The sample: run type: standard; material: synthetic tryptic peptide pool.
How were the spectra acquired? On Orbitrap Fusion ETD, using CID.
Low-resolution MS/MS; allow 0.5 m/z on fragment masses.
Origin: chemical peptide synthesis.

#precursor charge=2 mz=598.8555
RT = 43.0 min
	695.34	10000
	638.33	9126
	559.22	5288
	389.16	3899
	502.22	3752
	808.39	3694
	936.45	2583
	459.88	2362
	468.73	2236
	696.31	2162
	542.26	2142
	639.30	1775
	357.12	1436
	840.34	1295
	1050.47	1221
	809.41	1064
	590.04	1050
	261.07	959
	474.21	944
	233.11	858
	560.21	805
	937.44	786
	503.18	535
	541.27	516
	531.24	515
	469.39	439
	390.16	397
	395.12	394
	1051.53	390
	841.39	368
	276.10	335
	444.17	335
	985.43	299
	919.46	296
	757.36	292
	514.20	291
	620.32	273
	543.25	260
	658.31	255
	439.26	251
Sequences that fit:
#1 LFQLGPPSPLK | confident, 99%
Chemical formula: C58H93N13O14
Calculated mass: 1195.6965 Da
Precursor error: -0.0 ppm
Measured neutral mass: 1195.696 Da
Annotation:
- 357.12: y3
- 444.17: y4
- 638.33: y6
- 695.34: y7
- 808.39: y8
- 936.45: y9
- 468.73: y9(2+)
- 261.07: b2
- 389.16: b3
- 502.22: b4
- 559.22: b5
- 840.34: b8
- 937.44: b9
- 1050.47: b10
- 620.32: y6-18
- 459.88: y9-18(2+)
- 233.11: a2
- 474.21: a4
- 531.24: a5
- 542.26: y10(2+) or b5-17
- 590.04: precursor-18(2+)
- 390.16: b3 13C
- 503.18: b4 13C
- 560.21: b5 13C
- 696.31: y7 13C
- 809.41: y8 13C
- 841.39: b8 13C
- 1051.53: b10 13C